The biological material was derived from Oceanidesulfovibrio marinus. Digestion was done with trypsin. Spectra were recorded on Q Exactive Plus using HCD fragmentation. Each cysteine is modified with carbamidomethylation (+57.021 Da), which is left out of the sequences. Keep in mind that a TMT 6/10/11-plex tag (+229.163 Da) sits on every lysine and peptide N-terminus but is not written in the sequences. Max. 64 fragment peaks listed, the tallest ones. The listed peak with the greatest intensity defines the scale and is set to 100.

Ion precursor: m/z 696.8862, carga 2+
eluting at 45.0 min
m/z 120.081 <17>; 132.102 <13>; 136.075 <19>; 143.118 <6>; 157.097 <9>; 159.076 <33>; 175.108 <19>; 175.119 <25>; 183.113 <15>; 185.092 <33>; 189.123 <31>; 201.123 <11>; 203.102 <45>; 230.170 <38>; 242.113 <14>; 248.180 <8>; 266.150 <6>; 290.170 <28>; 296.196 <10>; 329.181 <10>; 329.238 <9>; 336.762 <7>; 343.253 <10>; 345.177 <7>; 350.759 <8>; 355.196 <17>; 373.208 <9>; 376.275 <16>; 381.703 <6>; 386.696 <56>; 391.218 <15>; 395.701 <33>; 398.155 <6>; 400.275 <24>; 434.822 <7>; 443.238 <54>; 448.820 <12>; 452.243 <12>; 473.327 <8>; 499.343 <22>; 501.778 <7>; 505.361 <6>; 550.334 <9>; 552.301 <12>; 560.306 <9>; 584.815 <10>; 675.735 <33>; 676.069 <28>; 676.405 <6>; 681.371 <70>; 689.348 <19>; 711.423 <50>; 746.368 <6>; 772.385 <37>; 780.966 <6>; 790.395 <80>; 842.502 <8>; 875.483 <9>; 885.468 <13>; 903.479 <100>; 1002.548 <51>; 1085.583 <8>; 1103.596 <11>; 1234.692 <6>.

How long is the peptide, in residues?
Length: 11 residues.

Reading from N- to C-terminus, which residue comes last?
L/I, leucine or isoleucine.

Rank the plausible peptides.
VACETLVTTGL
ID confidence: confident
Close rivals: -

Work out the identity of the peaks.
132.102 [y1]; 189.123 [y2]; 230.170 [tag ion]; 290.170 [y3]; 329.238 [b1]; 373.208 [y4-H2O]; 391.218 [y4]; 400.275 [b2]; 560.306 [b3]; 689.348 [b4]; 772.385 [b5-H2O]; 790.395 [b5]; 875.483 [a6]; 885.468 [b6-H2O]; 903.479 [b6]; 1002.548 [b7]; 1085.583 [b8-H2O]; 1103.596 [b8]

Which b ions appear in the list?
b1, b2, b3, b4, b5, b6, b7 and b8.